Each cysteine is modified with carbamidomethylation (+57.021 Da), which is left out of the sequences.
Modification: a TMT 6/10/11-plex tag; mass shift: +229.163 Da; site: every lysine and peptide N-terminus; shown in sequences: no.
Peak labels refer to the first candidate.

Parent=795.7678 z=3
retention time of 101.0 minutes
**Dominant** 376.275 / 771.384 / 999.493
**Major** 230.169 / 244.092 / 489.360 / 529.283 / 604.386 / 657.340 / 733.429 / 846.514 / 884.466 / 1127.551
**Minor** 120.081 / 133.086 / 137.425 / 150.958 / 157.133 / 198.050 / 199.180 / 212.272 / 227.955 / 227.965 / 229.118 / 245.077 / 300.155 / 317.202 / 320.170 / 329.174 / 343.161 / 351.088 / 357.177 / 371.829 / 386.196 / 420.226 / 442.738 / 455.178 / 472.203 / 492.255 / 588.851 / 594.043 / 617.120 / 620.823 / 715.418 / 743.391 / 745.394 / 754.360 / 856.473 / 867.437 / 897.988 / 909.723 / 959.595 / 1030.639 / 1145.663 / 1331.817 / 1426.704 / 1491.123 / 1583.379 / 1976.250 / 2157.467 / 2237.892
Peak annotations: y1+ 376.275, y2+ 489.360, y3+ 604.386, y4+ 733.429, y5+ 846.514, y6+ 959.595, y7+ 1030.639, y8+ 1145.663, b1+ 317.202, b3+ 529.283, b4+ 657.340, b5+ 771.384, b6+ 884.466, b7+ 999.493, b8+ 1127.551, b11+ 1426.704, y4-H2O+ 715.418, y13-NH3++ 856.473, b5-NH3+ 754.360, b6-NH3+ 867.437, a5+ 743.391, internal-ID 229.118, internal-DQ 244.092, internal-ED 245.077, internal-LDA 300.155, internal-NID 343.161, internal-IDQ 357.177, internal-DQLD 472.203, intact tag 230.169
Proposed peptide: SPDQNIDQLDALLEDLK
Assignment confidence: confident, 99%
Elemental formula: C98[13C]8H175N23[15N]2O36
Monoisotopic mass: 2384.2841 Da
Error: -1.0 ppm
Intensity explained: 77%
Cleavages seen: 15 of 16
Measured neutral mass: 2384.282 Da
Residues whose order the peaks leave open: P2-D3

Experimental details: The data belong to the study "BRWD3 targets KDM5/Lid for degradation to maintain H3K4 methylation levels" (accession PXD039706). Sample organism: Drosophila melanogaster. The sample: material: embryos; time: 18-24 h after egg laying; extract: anti-HA immunoprecipitation; mixed conditions: BRWD3-HA IP and Oregon-R control IP, 3 replicates each. The proteins had been digested by trypsin. Fragmentation by HCD; spectra measured on Orbitrap Fusion.